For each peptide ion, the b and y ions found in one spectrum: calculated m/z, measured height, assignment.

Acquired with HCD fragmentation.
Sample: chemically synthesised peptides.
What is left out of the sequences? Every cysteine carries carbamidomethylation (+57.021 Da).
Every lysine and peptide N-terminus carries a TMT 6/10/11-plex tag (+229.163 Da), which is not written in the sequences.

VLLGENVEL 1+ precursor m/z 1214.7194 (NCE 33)
261.1445: 1 = y2
329.2386: 76 = b1
442.3227: 100 = b2
555.4067: 76 = b3
612.4282: 33 = b4
741.4708: 57 = b5
773.4039: 1 = y7
855.5137: 79 = b6
886.4880: 3 = y8
954.5822: 44 = b7
1083.6248: 35 = b8

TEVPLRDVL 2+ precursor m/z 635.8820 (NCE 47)
132.1019: 4 = y1
231.1703: 6 = y2
331.2179: 21 = b1
460.2605: 100 = b2
463.2870: 5 = b6^2
502.2984: 5 = y4
520.8005: 7 = b7^2
559.3289: 75 = b3
615.3824: 2 = y5
656.3817: 4 = b4
712.4352: 10 = y6
769.4657: 5 = b5
811.5036: 10 = y7
940.5462: 2 = y8

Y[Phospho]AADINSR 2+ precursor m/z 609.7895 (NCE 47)
175.1190: 100 = y1
262.1510: 23 = y2
376.1939: 11 = y3
473.1999: 25 = b1
489.2780: 51 = y4
544.2370: 21 = b2
615.2741: 28 = b3
675.3420: 8 = y6
730.3010: 95 = b4
843.3851: 7 = b5

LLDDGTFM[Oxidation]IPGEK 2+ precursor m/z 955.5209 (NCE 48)
343.2543: 100 = b1
376.2757: 44 = y1
456.3383: 29 = b2
505.3183: 7 = y2
562.3398: 12 = y3
571.3653: 47 = b3
659.3926: 71 = y4
686.3922: 47 = b4
743.4137: 16 = b5
772.4766: 5 = y5
844.4614: 19 = b6
919.5120: 2 = y6
991.5298: 9 = b7

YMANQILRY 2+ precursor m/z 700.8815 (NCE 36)
182.0812: 3 = y1
338.1823: 9 = y2
393.2336: 39 = b1
451.2664: 9 = y3
524.2740: 42 = b2
564.3504: 6 = y4
595.3112: 42 = b3
610.3446: 27 = b8^2
709.3541: 52 = b4
806.4519: 12 = y6
837.4127: 100 = b5
877.4890: 24 = y7
950.4967: 36 = b6
1008.5295: 52 = y8
1063.5808: 15 = b7

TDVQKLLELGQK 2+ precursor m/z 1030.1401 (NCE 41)
331.2179: 8 = b1
376.2757: 55 = y1
446.2448: 83 = b2
504.3343: 12 = y2
545.3132: 23 = b3
561.3558: 43 = y3
572.3605: 13 = b6^2
628.9026: 6 = b7^2
673.3718: 27 = b4
674.4398: 35 = y4
693.4238: 13 = b8^2
757.9872: 4 = y9^2
778.4766: 4 = b10^2
803.4824: 23 = y5
807.5214: 10 = y10^2
865.0349: 4 = y11^2
916.5665: 27 = y6
1029.6505: 27 = y7
1030.6298: 100 = b5
1143.7137: 35 = b6
1256.7979: 26 = b7
1385.8405: 31 = b8
1498.9246: 8 = b9
1555.9459: 3 = b10

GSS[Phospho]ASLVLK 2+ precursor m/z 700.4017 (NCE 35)
287.1917: 14 = b1
374.2237: 11 = b2
376.2757: 100 = y1
430.2943: 3 = y6^2
489.3598: 44 = y2
588.4282: 23 = y3
788.5443: 12 = y5
859.5814: 20 = y6
911.4437: 6 = b7

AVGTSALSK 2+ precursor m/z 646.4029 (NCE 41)
301.2073: 100 = b1
376.2757: 74 = y1
400.2757: 47 = b2
457.2972: 33 = b3
463.3078: 79 = y2
558.3448: 31 = b4
576.3918: 40 = y3
645.3769: 61 = b5
647.4290: 18 = y4
716.4140: 70 = b6
734.4610: 31 = y5
829.4981: 42 = b7
835.5087: 14 = y6
892.5301: 61 = y7
916.5301: 25 = b8
991.5985: 43 = y8

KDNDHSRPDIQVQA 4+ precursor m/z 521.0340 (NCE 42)
218.1135: 2 = y2
294.2177: 1 = b1^2
351.7312: 15 = b2^2
408.7526: 2 = b3^2
437.9105: 3 = b7^3
466.2661: 28 = b4^2
508.6037: 100 = b9^3
534.7955: 3 = b5^2
546.2984: 10 = b10^3
578.3116: 2 = b6^2
588.9846: 23 = b11^3
656.3621: 2 = b7^2
702.4550: 2 = b2
762.4020: 12 = b9^2
818.9440: 2 = b10^2
882.9733: 4 = b11^2
931.5249: 3 = b4

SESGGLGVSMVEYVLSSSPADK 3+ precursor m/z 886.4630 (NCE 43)
376.2757: 87 = y1
491.3027: 20 = y2
562.3398: 11 = y3
647.3198: 40 = b5
659.3926: 100 = y4
746.4246: 33 = y5
760.4039: 47 = b6
817.4253: 93 = b7
833.4566: 28 = y6
916.4937: 53 = b8
920.4886: 25 = y7
1003.5258: 57 = b9
1033.5728: 17 = y8
1134.5663: 34 = b10
1233.6346: 18 = b11
1362.6772: 13 = b12

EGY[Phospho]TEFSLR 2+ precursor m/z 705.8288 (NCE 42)
175.1190: 100 = y1
288.2030: 18 = y2
359.2128: 32 = b1
375.2350: 18 = y3
416.2343: 15 = b2
522.3035: 30 = y4
651.3461: 6 = y5
659.2639: 20 = b3
752.3937: 4 = y6
760.3116: 12 = b4
889.3542: 26 = b5
1036.4226: 5 = b6
1052.4448: 7 = y8
1123.4546: 2 = b7

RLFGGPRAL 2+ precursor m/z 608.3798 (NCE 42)
132.1019: 29 = y1
203.1390: 29 = y2
359.2401: 4 = y3
380.7370: 28 = b5^2
386.2713: 65 = b1
429.2634: 25 = b6^2
456.2929: 19 = y4
507.3139: 99 = b7^2
513.3143: 33 = y5
542.8325: 29 = b8^2
570.3358: 42 = y6
646.4238: 6 = b3
703.4453: 13 = b4
717.4042: 74 = y7
760.4667: 30 = b5
830.4883: 100 = y8
857.5195: 42 = b6

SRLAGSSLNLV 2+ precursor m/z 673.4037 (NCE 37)
118.0863: 1 = y1
231.1703: 9 = y2
401.2426: 2 = b6^2
444.7587: 13 = b7^2
473.3033: 2 = b2
501.3007: 20 = b8^2
545.3293: 2 = y5
558.3221: 100 = b9^2
614.8642: 12 = b10^2
888.5101: 5 = b7
1001.5941: 4 = b8
1115.6371: 12 = b9

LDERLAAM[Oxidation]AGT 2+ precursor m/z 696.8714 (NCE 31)
343.2543: 18 = b1
458.2812: 100 = b2
464.2767: 9 = b6^2
499.7953: 9 = b7^2
573.3129: 27 = b8^2
587.3238: 9 = b3
608.8315: 18 = b9^2
637.3422: 27 = b10^2
935.4615: 27 = y9